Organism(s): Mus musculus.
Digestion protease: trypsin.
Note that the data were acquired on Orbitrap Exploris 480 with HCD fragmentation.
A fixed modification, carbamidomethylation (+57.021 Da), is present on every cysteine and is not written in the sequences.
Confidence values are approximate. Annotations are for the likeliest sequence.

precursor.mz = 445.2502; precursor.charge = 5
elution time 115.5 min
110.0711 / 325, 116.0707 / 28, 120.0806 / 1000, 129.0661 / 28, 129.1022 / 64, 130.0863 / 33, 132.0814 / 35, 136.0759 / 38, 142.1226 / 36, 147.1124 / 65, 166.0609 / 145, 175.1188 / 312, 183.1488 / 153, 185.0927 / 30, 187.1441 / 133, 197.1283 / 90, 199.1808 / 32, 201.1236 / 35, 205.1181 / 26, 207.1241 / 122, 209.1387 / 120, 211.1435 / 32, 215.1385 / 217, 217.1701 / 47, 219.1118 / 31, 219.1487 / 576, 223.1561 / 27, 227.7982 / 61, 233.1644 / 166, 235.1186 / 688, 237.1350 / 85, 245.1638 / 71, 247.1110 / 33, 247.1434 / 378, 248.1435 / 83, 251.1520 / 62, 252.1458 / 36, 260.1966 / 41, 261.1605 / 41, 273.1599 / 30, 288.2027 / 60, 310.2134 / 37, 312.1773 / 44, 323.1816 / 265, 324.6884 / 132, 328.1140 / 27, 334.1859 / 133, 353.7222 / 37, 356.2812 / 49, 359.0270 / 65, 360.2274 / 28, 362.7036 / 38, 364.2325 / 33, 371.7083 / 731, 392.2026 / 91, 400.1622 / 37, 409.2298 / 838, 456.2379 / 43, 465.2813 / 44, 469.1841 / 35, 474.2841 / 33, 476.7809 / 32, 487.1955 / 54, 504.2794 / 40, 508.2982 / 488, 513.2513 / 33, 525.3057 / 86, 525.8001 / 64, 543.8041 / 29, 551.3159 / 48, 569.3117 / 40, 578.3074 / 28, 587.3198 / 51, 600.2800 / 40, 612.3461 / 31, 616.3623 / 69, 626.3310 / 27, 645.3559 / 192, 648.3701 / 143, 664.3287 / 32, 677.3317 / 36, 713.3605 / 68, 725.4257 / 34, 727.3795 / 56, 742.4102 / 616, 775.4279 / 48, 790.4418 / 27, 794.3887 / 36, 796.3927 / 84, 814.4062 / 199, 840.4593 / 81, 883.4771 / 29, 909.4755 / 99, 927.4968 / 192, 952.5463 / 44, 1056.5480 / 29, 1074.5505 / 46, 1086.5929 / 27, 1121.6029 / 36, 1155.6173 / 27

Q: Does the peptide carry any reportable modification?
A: Negative.

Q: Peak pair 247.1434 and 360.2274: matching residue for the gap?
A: The distance between the peaks is 113.0840, which fits the residue mass of leucine or isoleucine (L/I), 113.0841.

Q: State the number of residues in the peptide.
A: Number of residues: 19.

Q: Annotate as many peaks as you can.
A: 175.1188 -> y1+ +R; 312.1773 -> y2+ +H; 409.2298 -> y3+ +P; 205.1181 -> y3++; 508.2982 -> y4+ +V; 645.3559 -> y5+ +H; 323.1816 -> y5++; 742.4102 -> y6+ +P; 371.7083 -> y6++; 248.1435 -> y6+++; 952.5463 -> y8+ +PI; 476.7809 -> y8++; 525.3057 -> y9++ +P; 626.3310 -> y11++ +DS; 247.1434 -> b2+ +VF; 360.2274 -> b3+ +L; 1086.5929 -> b9+; 543.8041 -> b9++; 587.3198 -> b10++ +S; 392.2026 -> y3-NH3+; 1155.6173 -> b10-H2O+; 578.3074 -> b10-H2O++; 219.1487 -> a2+; 183.1488 -> int. PI-CO; 185.0927 -> int. SP; 187.1441 -> int. LT-CO; 197.1283 -> int. VP; 207.1241 -> int. PH-CO; 209.1387 -> int. HV-CO; 211.1435 -> int. PI; 215.1385 -> int. LT; 223.1561 -> int. LH-CO; 233.1644 -> int. FL-CO; 235.1186 -> int. PH; 237.1350 -> int. HV; 251.1520 -> int. LH; 261.1605 -> int. FL; 334.1859 -> int. PHV; 364.2325 -> int. LLH; 400.1622 -> int. HFD; 465.2813 -> int. TLLH; 487.1955 -> int. HFDS; 110.0711 -> imm H; 120.0806 -> imm F

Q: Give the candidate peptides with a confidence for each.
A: VFLTLLHFDSPPIPHVPHR
Confidence: 99%